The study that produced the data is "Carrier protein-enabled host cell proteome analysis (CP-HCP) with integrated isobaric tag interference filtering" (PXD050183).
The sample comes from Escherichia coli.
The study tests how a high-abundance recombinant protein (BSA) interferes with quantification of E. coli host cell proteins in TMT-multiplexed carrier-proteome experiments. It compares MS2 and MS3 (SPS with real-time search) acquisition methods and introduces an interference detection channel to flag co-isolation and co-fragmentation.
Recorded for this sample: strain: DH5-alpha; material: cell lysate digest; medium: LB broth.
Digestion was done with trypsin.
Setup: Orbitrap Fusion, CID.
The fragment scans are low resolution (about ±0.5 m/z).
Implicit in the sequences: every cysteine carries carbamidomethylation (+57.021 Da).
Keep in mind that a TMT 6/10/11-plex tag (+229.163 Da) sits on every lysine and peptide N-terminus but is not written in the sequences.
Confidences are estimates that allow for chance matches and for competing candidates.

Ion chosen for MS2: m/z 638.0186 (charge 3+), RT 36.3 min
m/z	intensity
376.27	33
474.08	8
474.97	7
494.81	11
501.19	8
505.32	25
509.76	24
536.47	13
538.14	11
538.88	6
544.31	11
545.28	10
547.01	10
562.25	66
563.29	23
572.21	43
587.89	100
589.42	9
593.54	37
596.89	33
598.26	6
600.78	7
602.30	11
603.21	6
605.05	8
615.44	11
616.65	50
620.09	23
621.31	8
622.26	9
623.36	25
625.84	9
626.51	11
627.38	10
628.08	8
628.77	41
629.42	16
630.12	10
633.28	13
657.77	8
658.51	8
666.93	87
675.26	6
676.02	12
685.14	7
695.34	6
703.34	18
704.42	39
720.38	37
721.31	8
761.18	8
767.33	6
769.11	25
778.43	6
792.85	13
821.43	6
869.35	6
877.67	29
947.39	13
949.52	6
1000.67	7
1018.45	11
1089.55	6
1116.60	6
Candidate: VAMVSMTGSVSAGEK
ID confidence: 0.99
Elemental formula: C75[13C]8H144N18[15N]2O26S2; Mass error: +6.7 ppm; Explained intensity: 51%; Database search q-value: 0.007; Protein's organism: Escherichia coli; Order taken from the database: A2-S5, M6-T7, G8-V10
Assignments: 587.89 [b10-18^2+], 666.93 [b12-18^2+], 562.25 [y3], 704.42 [b13^2+], 720.38 [y5], 376.27 [y1], 596.89 [b10^2+], 505.32 [y2], 769.11 [b14^2+], 563.29 [y3 isotope], 703.34 [y5-17], 792.85 [y14^2+], 633.28 [y4], 676.02 [b12^2+], 494.81 [b8-18^2+], 615.44 [y4-18], 544.31 [y3-18], 589.42 [y10-18^2+], 721.31 [y5 isotope], 695.34 [b13-18^2+], 949.52 [b7], 598.26 [y10^2+]